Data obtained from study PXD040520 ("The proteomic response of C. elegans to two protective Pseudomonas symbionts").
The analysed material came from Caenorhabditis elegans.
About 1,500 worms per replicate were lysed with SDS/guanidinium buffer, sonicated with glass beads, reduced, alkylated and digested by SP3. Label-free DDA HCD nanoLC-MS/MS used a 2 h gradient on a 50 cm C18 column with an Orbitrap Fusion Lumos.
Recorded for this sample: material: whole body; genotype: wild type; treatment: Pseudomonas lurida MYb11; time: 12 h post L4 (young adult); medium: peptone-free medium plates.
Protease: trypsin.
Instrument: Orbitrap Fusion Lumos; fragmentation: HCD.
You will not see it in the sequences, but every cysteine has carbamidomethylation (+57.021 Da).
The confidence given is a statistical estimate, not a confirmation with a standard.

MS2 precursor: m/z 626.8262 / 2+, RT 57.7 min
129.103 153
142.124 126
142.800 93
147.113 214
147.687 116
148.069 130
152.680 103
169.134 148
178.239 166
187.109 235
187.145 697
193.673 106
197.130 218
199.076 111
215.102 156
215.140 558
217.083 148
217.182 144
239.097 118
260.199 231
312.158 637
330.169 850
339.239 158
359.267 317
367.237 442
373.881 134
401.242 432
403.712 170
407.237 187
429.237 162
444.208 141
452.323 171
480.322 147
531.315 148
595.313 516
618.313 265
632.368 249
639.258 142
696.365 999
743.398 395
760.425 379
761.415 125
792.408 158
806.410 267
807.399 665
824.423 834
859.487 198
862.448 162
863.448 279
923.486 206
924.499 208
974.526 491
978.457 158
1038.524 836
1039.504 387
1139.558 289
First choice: LTDVQTSTM(ox)IK (firm, 99%)
Modified residues: oxidation on M9
Molecular formula: C52H93N13O20S
Theoretical neutral mass: 1251.6381 Da
Intensity explained: 71%
Cleavages seen: 9 of 10
Order not shown by the fragments: S7-T8
Peak labels: 129.103 -> y1-18, 147.113 -> y1, 187.109 -> int. DV-28, 187.145 -> a2, 197.130 -> b2-18, 215.102 -> int. DV, 215.140 -> b2, 217.083 -> int. TD, 260.199 -> y2, 312.158 -> b3-18, 330.169 -> b3, 401.242 -> a4, 403.712 -> y7-18(2+), 407.237 -> y3, 429.237 -> b4, 444.208 -> int. TDVQ, 531.315 -> y5-64, 595.313 -> y5, 618.313 -> prec-17(2+), 632.368 -> y6-64, 696.365 -> y6, 760.425 -> y7-64, 806.410 -> y7-18, 807.399 -> y7-17, 824.423 -> y7, 859.487 -> y8-64, 923.486 -> y8, 974.526 -> y9-64, 1038.524 -> y9, 1139.558 -> y10